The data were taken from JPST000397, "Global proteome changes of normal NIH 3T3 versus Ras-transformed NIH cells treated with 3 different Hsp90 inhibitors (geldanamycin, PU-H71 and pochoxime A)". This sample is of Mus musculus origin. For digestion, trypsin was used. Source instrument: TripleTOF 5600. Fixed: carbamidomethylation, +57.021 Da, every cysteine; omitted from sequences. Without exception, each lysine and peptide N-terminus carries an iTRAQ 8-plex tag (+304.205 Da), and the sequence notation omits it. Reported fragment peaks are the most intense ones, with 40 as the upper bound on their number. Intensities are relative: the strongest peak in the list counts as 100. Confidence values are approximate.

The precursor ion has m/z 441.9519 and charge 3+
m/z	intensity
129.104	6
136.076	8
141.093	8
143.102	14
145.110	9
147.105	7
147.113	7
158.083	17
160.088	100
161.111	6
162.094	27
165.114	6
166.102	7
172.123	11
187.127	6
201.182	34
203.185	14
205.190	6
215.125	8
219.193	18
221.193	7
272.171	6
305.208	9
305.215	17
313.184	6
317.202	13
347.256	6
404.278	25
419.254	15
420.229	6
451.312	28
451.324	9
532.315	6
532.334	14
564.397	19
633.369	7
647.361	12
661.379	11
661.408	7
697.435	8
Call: GGLDIIK, very likely, 85%; GGLDILK, long shot, 5%
Leucine and isoleucine cannot be told apart here.
Modifications: only the fixed ones | Elemental formula: C46[13C]14H106N14[15N]2O16 | Calculated monoisotopic mass: 1322.8383 Da | Error: -3.3 ppm | Bond coverage: 5 of 6
Peak labels (best match):
mz,ion
305.208,cleaved tag
419.254,b2
451.312,y1
532.334,b3
564.397,y2
647.361,b4